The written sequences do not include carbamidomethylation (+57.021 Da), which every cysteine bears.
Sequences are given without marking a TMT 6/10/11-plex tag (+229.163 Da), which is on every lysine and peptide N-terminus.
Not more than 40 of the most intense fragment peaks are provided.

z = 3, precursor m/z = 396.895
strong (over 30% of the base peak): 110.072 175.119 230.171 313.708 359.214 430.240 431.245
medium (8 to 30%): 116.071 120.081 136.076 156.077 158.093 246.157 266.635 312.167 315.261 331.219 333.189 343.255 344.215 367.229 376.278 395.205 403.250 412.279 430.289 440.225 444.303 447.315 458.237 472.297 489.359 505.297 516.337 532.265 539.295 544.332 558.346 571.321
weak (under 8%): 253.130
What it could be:
* NSLLHGYR - 0.99
Modified residues: only the fixed ones; Bond coverage: 6 of 7; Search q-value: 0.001; Protein match: TBC1 domain family member 17 (TBC1D17, Q9HA65); Order not shown by the fragments: G6-Y7
Fragment assignments:
Imm-H: 110.072
whole tag: 230.171
b2: 431.245
y1: 175.119
y3: 395.205
Imm-Y: 136.076
y1-NH3: 158.093
b3: 544.332
y4: 532.265
a2: 403.250
b1: 344.215
a3: 516.337
y4^2+: 266.635

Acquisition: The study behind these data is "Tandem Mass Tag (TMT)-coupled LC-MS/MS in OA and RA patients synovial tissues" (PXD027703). The biological material was derived from Homo sapiens. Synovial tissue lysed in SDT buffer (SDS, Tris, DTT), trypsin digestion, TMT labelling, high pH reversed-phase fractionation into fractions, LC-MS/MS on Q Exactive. Sample conditions: run type: fraction series; material: synovial tissue; mixed groups: rheumatoid arthritis pools and osteoarthritis pools; extract: high pH reversed-phase peptide fraction. The proteins had been digested by trypsin. Instrument = Q Exactive; fragmentation = HCD.